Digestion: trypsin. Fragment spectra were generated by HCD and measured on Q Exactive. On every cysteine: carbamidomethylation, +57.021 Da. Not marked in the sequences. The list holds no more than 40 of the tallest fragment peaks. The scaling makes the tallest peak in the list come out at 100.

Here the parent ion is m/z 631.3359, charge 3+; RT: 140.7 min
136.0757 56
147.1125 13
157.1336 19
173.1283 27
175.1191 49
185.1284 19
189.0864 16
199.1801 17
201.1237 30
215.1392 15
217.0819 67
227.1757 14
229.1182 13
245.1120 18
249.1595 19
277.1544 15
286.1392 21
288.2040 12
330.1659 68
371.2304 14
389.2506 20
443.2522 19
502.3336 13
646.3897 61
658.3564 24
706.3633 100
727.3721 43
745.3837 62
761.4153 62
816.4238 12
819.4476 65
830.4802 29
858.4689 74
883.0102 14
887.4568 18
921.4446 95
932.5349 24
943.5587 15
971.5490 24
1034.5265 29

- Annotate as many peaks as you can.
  {"internal SL-28": 173.1283, "y1": 175.1191, "internal TS": 189.0864, "internal LL-28": 199.1801, "internal SL": 201.1237, "internal LT": 215.1392, "internal ES": 217.0819, "internal LL": 227.1757, "y2": 288.2040, "internal ESL": 330.1659, "y3": 389.2506, "internal ESLL": 443.2522, "y4": 502.3336, "y6": 646.3897, "b6": 658.3564, "b7-18": 727.3721, "b7": 745.3837, "y7": 761.4153, "b8": 858.4689, "y8": 921.4446, "a9": 943.5587, "b9": 971.5490, "y9": 1034.5265}

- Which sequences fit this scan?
  RLTSAESLLCDGSITLR (99%)